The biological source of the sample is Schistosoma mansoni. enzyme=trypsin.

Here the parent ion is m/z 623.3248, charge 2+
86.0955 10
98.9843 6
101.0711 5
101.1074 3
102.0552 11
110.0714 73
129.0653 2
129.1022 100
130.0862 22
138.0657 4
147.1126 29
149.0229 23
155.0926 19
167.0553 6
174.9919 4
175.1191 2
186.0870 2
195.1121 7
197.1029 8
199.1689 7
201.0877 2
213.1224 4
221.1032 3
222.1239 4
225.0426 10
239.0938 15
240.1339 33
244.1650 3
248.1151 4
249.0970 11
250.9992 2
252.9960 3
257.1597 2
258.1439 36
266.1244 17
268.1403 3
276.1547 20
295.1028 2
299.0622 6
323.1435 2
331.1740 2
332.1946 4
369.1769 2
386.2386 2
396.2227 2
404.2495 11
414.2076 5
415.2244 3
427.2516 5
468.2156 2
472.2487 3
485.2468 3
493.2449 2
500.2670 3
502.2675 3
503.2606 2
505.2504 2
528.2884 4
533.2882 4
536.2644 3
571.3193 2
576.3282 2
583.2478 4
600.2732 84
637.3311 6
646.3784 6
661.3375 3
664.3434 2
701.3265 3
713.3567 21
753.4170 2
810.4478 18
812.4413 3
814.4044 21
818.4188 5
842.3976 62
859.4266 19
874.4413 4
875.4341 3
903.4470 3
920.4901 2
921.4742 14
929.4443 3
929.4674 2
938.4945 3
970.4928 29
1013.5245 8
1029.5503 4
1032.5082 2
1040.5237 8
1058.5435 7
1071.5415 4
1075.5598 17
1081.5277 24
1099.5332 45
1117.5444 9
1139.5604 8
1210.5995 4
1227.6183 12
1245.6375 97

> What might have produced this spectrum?
* GRAEADIEKEK | secure

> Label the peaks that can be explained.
[(86.0955, "Imm-L/I"), (101.1074, "Imm-K"), (102.0552, "Imm-E"), (129.1022, "y1-H2O+"), (130.0862, "y1-NH3+"), (147.1126, "y1+"), (197.1029, "b2-NH3+"), (258.1439, "y2-H2O+"), (268.1403, "b3-NH3+"), (276.1547, "y2+"), (386.2386, "y3-H2O+"), (404.2495, "y3+"), (414.2076, "b4+"), (468.2156, "b5-NH3+"), (485.2468, "b5+"), (500.2670, "IEKE internal"), (533.2882, "y4+"), (583.2478, "b6-NH3+"), (600.2732, "b6+"), (646.3784, "y5+"), (713.3567, "b7+"), (814.4044, "a8+"), (842.3976, "b8+"), (970.4928, "b9+"), (1032.5082, "y9+"), (1071.5415, "a10+"), (1081.5277, "b10-H2O+"), (1099.5332, "b10+"), (1245.6375, "p+")]

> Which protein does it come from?
Stress-induced-phosphoprotein 1 (G4VPU9), residues 2 to 12.